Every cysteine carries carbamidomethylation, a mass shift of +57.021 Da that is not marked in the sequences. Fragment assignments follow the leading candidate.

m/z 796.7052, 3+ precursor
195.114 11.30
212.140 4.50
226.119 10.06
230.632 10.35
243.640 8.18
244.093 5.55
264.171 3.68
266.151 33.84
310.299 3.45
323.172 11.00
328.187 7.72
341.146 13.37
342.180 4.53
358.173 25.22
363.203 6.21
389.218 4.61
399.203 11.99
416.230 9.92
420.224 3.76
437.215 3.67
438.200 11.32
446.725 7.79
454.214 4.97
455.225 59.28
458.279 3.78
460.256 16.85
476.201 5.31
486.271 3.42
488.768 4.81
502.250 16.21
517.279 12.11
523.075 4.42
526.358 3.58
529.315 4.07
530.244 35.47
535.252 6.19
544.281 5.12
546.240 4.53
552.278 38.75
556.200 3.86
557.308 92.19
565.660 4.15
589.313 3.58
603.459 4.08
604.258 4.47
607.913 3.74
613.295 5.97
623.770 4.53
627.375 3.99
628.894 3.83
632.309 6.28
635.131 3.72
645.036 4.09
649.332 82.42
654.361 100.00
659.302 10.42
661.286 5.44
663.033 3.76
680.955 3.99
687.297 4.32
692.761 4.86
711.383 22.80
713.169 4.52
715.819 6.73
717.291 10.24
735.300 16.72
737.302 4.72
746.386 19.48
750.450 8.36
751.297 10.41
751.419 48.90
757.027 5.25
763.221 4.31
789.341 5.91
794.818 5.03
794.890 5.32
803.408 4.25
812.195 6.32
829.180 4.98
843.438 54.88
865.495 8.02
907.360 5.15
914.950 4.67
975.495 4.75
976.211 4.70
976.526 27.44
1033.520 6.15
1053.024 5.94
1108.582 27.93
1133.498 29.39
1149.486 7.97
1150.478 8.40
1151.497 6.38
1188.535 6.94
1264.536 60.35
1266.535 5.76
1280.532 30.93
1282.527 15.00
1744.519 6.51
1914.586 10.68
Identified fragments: y_3 358.173; y_4 455.225; y_5 552.278; y_6 649.332; y_7 746.386; y_8 843.438; y_11 1108.582; b_5 476.201; b_7 604.258; b_8 735.300; b_12 1133.498; b_13 1280.532; y_2-NH3 244.093; y_3-NH3 341.146; y_4-H2O 437.215; y_4-NH3 438.200; y_5-NH3 535.252; y_6-NH3 632.309; b_8-H2O 717.291; int. PPA 266.151; int. PPQ 323.172; int. PPF 342.180; int. PPAP 363.203; int. PPPP 389.218; int. PPFG 399.203; int. PPPQ 420.224; int. PPAPP 460.256; int. PPPPP 486.271; int. PPPPQ 517.279; int. PPFGM[Oxidation] 546.240; int. PPAPPP 557.308
Leading candidate: MGMGVAGMPPFGM[Oxidation]PPAPPPPPPQN
Match confidence: probable
Mass error: +0.1 ppm; Backbone bonds with an ion: 11 of 23; Taxon: Homo sapiens; Observed mass: 2387.094 Da; Residues the ladder does not order: M1-V5, A6-G7, P9-G12, P14-A16, P22-N24

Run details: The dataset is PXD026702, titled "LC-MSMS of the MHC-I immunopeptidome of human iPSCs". Source organism: Homo sapiens. Experimental condition: strain: hiPSC22; material: cells; treatment: interferon gamma; dose: 40 ng/mL; time: 72 hours; extract: MHC class I immunoprecipitation (W6/32). The workflow contained no protease digestion step. Instrument | Q Exactive HF.